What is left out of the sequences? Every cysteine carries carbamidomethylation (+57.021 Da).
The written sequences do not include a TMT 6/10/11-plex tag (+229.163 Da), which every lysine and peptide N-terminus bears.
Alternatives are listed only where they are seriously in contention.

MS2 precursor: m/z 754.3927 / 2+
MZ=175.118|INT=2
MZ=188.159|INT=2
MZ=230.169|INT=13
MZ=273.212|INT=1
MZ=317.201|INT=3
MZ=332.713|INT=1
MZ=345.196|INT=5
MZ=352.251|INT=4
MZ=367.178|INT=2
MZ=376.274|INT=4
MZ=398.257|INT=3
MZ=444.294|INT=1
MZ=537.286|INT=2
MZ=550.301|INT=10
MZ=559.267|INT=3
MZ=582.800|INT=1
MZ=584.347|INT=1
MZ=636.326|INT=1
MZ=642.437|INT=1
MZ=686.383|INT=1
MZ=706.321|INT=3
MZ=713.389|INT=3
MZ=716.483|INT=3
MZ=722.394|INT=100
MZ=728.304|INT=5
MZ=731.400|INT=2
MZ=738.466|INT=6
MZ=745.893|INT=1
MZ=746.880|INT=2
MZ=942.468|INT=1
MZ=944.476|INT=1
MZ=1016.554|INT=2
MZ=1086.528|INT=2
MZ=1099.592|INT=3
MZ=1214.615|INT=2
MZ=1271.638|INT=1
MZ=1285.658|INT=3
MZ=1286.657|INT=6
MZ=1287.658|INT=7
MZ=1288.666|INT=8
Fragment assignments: 376.274 (y1 +K), 716.483 (y4 +QVL), 1016.554 (y6 +YD(+21.98)), 345.196 (b1 +D), 1099.592 (y7-CH4SO), 728.304 (b4-CH4SO), 317.201 (a1), 722.394 (precursor-CH4SO++), 745.893 (precursor-NH3++), 230.169 (cleaved tag)
Assignment: DM(+15.99)YDQVLK + a sodium ion in place of a proton (+21.982 Da) (site open) (confidence 40%)

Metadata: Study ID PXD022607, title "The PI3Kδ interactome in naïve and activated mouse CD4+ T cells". The biological source of the sample is Mus musculus. The sample: material: CD4+ T cell blasts; extract: streptavidin affinity purification; mixed: p110δ-AviTag vs control pull-down, unstimulated vs TCR-stimulated. Digested with trypsin. These are HCD spectra acquired on Q Exactive Plus.